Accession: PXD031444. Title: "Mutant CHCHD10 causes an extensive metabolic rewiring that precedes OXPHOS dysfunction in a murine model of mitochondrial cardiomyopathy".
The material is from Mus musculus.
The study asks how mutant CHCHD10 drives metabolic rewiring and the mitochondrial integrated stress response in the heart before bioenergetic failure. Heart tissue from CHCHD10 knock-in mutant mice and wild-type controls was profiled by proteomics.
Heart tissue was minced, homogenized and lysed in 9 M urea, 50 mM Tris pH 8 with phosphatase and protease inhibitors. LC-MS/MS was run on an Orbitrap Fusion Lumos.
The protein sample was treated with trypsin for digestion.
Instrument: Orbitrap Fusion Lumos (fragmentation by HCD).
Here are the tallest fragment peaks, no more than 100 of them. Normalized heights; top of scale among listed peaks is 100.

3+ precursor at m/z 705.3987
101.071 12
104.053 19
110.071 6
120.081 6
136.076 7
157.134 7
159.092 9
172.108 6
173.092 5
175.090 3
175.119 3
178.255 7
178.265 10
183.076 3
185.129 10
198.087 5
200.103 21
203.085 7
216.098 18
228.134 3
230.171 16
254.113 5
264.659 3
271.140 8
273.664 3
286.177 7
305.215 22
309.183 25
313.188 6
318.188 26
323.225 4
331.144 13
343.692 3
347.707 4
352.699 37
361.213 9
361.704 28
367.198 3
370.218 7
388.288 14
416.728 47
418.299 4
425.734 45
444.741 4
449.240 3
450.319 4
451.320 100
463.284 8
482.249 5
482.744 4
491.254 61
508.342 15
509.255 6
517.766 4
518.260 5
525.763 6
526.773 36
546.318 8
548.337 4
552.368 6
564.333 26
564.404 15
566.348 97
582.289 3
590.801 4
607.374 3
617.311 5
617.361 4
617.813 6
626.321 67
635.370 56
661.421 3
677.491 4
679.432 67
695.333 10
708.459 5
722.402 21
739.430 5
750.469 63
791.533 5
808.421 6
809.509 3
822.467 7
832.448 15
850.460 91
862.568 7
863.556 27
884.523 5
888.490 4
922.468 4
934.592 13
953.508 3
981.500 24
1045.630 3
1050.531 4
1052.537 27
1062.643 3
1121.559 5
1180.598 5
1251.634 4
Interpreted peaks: 451.320 [y1 +K[TMTpro]], 566.348 [y2 +D], 679.432 [y3 +L], 750.469 [y4 +A], 863.556 [y5 +L], 934.592 [y6 +A], 1062.643 [y7 +Q], 463.284 [b2 +[TMTpro]-GT], 564.333 [b3 +T], 635.370 [b4 +A], 722.402 [b5 +S], 850.460 [b6 +Q], 981.500 [b7 +M], 1052.537 [b8 +A], 1180.598 [b9 +Q], 1251.634 [b10 +A], 548.337 [y2-H2O], 661.421 [y3-H2O], 1045.630 [y7-NH3], 546.318 [b3-H2O], 617.361 [b4-H2O], 832.448 [b6-H2O], 607.374 [a4], 822.467 [a6], 953.508 [a7], 157.134 [internal-AL-CO], 172.108 [internal-AQ-CO], 173.092 [internal-TA], 175.090 [internal-MA-CO], 185.129 [internal-AL], 198.087 [internal-SQ-H2O], 200.103 [internal-AQ], 203.085 [internal-MA], 216.098 [internal-SQ], 271.140 [internal-AQA], 313.188 [internal-QAL], 331.144 [internal-QMA], 101.071 [imm(Q)], 104.053 [imm(M)], 305.215 [whole tag]
ID: [TMTpro]-GTTASQMAQALALDK[TMTpro]
Chance of being right: 99%
Modifications: a TMTpro tag on the N-terminus and a TMTpro tag on K15; Molecular formula: C78[13C]14H158N20[15N]4O29S; Precursor error: +2.1 ppm; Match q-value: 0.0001; Precursor neutral mass: 2113.174 Da; Order taken from the database: G1-T2
Likely also present: [TMTpro]-C[Carbamidomethyl]TELNQAWTSLGK[TMTpro], 3+, precursor 706.05. Ions: 508.342 [y2], 695.333 [b3], 708.459 [y4], 808.421 [b4], 809.509 [y5], 922.468 [b5], 1121.559 [b7]